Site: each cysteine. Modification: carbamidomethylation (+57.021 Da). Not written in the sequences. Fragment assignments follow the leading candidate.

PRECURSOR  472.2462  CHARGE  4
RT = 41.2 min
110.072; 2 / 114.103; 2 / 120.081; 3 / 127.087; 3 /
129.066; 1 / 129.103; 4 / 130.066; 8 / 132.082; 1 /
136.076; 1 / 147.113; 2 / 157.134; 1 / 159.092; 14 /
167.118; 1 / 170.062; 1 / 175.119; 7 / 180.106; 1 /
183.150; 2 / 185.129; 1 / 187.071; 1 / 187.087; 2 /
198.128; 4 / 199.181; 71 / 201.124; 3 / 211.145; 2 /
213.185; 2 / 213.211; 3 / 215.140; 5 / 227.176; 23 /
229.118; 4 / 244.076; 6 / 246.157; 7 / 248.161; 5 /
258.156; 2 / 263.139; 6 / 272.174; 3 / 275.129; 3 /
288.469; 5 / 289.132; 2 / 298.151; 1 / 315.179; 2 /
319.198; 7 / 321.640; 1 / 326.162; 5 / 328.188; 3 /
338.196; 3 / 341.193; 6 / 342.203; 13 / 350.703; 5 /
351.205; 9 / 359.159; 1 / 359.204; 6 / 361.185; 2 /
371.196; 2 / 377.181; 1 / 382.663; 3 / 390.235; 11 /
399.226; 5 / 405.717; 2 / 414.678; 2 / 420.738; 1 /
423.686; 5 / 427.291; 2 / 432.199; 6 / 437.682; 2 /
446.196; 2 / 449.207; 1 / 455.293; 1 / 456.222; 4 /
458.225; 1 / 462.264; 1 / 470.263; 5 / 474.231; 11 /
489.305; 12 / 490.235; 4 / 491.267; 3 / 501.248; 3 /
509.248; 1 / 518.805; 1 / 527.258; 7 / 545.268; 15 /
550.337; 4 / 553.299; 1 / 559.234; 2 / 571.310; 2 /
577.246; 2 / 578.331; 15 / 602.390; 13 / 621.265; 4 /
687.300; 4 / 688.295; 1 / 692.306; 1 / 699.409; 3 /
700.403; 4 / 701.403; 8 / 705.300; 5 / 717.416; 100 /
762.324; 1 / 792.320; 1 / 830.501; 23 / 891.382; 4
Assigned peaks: y1 +R at 175.12; y2 +A at 246.16; y3 +D at 361.19; y5 +ME at 621.27; y6 +A at 692.31; b7^2 at 405.72; b8^2 +L at 462.26; b9^2 +L at 518.81; imm(H) at 110.07
Peptide: KLMHQTALLGTAMEDAR
Assignment confidence: 0.90
Formula: C79H136N24O25S2 | Calculated mass: 1884.9550 Da | Matched intensity: 5% | Bonds covered: 8 of 16 | Observed mass: 1884.956 Da | Residues the ladder does not order: K1-A7, G10-T11, M13-E14
Likely co-fragmented peptide: LLDIVAATK (2+, m/z 472.29): y1 at 147.11; b2 at 227.18; y2 at 248.16; y3 at 319.20; b3 at 342.20; y4 at 390.24; y5 at 489.31; y6 at 602.39; y7 at 717.42; y8 at 830.50

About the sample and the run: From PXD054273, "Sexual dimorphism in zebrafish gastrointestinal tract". Source species: Danio rerio. Recorded for this sample: material: gastrointestinal tract. The protease here was trypsin. Instrument used: Q Exactive HF. Fragmentation used: HCD.